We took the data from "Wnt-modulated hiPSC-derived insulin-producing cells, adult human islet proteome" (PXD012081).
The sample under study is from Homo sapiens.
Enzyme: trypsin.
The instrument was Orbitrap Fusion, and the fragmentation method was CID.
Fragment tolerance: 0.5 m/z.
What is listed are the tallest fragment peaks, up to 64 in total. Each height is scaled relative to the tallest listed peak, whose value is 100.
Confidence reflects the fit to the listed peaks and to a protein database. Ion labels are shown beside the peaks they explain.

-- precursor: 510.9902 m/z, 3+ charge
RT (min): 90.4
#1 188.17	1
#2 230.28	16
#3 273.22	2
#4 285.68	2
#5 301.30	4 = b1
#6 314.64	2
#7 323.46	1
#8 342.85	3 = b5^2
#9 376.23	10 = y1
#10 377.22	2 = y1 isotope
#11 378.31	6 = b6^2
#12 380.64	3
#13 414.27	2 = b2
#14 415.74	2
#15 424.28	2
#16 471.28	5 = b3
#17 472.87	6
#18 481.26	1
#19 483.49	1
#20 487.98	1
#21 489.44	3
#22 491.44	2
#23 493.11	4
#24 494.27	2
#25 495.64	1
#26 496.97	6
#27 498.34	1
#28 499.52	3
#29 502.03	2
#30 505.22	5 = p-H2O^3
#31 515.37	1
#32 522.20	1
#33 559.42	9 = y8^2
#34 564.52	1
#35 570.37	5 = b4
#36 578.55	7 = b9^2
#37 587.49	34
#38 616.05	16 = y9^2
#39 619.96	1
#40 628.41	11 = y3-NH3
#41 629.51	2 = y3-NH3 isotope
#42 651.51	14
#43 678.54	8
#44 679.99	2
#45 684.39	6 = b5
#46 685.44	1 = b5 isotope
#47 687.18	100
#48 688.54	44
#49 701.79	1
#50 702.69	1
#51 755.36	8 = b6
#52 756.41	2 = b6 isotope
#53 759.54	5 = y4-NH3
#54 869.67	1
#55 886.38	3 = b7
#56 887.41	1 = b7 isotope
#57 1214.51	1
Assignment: [+229.1629]-ALGVNAMLRK[+229.1629]
Match probability: 99%
Mods: a TMT 6/10/11-plex tag on the N-terminus and a TMT 6/10/11-plex tag on K10; Elemental formula: C62[13C]8H125N17[15N]2O16S; Error: +0.4 ppm; Bond coverage: 8 of 9; Protein match: Cellular retinoic acid-binding protein 1 (CRABP1, P29762); Measured neutral mass: 1529.949 Da; Order not shown by the fragments: L8-R9